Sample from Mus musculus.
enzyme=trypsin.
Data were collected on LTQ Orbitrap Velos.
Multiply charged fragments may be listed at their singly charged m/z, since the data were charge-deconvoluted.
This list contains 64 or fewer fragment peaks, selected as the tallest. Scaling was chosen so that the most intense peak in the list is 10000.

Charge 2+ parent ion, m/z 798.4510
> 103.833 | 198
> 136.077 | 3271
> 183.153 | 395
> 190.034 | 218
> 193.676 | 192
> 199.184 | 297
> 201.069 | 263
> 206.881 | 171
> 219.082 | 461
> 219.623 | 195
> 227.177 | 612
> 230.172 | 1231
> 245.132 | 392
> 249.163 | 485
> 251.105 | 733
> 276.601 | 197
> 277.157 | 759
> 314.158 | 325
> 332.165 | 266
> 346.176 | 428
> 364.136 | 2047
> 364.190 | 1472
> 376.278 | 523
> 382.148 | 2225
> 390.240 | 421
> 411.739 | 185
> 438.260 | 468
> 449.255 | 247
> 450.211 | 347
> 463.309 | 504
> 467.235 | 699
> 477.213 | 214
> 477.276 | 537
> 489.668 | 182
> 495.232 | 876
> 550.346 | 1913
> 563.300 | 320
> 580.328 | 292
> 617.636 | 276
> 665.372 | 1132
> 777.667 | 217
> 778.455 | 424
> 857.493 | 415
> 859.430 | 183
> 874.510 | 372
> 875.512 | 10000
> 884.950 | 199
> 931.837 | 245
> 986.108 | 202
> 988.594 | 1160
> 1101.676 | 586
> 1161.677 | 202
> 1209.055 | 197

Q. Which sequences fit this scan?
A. MSYLLLPLDSSK[TMT6plex]
Posterior probability: 99%

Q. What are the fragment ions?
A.
- 376.278: y1
- 463.309: y2
- 550.346: y3
- 665.372: y4
- 778.455: y5
- 875.512: y6
- 438.260: y6²⁺
- 988.594: y7
- 1101.676: y8
- 219.082: b2
- 382.148: b3
- 495.232: b4
- 857.493: y6-H2O
- 201.069: b2-H2O
- 364.136: b3-H2O
- 477.213: b4-H2O
- 467.235: a4
- 199.184: internal LL-CO
- 227.177: internal LL
- 249.163: internal YL-CO
- 251.105: internal SY
- 277.157: internal YL
- 346.176: internal SYL-H2O
- 364.190: internal SYL
- 390.240: internal YLL
- 477.276: internal SYLL
- 136.077: Imm-Y
- 230.172: whole tag